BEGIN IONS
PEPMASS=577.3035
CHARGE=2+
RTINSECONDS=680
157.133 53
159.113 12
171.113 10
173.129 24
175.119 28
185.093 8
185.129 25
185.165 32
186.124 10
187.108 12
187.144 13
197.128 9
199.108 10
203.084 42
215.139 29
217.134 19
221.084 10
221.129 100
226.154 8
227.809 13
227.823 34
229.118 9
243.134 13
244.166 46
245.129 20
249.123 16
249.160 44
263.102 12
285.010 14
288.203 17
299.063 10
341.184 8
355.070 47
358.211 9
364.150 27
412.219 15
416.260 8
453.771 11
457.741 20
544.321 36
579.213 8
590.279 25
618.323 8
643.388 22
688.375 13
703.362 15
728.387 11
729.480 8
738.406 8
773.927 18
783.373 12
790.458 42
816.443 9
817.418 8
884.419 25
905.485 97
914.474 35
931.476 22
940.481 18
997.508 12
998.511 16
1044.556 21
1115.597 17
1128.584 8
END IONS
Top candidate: TFDFVQQIR (99%)
Monoisotopic mass: 1152.5928 Da
Precursor error: -0.3 ppm
Matched intensity: 29%
Backbone bonds with an ion: 7 of 8
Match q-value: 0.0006
Neutral mass: 1152.592 Da
Order not shown by the fragments: T1-F2
Labelled peaks:
175.12: y1+
288.20: y2+
416.26: y3+
544.32: y4+
643.39: y5+
790.46: y6+
905.49: y7+
249.12: b2+
364.15: b3+
221.13: a2+

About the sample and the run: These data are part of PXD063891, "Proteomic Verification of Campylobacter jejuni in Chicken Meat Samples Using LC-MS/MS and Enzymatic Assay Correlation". Experimental condition: material: bacterial colonies isolated from retail chicken meat; medium: selective agar, microaerobic, 37 °C; extract: whole-cell lysate, in-gel trypsin digest. The protease here was trypsin. Run on Orbitrap Exploris 240.